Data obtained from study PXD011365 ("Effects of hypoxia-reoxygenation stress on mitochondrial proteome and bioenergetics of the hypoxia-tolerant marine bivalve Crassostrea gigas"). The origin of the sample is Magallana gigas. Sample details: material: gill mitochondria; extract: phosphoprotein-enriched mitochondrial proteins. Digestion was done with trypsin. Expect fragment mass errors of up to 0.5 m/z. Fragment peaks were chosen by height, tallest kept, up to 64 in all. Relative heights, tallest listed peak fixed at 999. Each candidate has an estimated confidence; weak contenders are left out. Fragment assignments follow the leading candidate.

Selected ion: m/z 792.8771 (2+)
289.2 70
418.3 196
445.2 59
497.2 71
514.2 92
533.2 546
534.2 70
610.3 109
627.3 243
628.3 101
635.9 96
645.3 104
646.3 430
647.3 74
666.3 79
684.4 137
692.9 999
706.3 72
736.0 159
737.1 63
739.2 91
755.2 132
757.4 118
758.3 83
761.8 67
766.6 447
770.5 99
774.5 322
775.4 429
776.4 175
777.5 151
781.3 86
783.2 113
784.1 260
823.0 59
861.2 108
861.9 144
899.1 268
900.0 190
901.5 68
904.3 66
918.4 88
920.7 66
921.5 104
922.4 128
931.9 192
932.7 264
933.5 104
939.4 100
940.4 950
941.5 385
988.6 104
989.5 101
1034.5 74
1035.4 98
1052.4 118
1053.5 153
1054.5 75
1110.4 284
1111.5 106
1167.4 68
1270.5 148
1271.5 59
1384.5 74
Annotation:
* 289.2 = y2 +NR
* 418.3 = y3 +E
* 533.2 = y4 +D
* 646.3 = y5 +L
* 940.4 = y7 +FF
* 1053.5 = y8 +L
* 1110.4 = y9 +G
* 1270.5 = y10 +C(cam)
* 635.9 = y10 2+
* 1384.5 = y11 +N
* 692.9 = y11 2+
* 645.3 = b6
* 939.4 = b8 +FF
* 1052.4 = b9 +L
* 1167.4 = b10 +D
* 514.2 = b5-H2O
* 921.5 = b8-H2O
* 1034.5 = b9-H2O
* 922.4 = b8-NH3 or y7-H2O
* 1035.4 = b9-NH3 or y8-H2O
* 784.1 = precursor-H2O 2+
* 534.2 = y4 iso1
* 647.3 = y5 iso1
* 941.5 = y7 iso1
* 1054.5 = y8 iso1
* 1111.5 = y9 iso1
* 1271.5 = y10 iso1
Top hit: SINC(cam)GLFFLDENR
Est. probability: 0.99
Molecular formula: C69H105N19O22S
Monoisotopic mass: 1583.7402 Da
Precursor mass error: -0.4 ppm
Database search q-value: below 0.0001
Precursor neutral mass: 1583.740 Da
Order taken from the database: S1-I2, N12-R13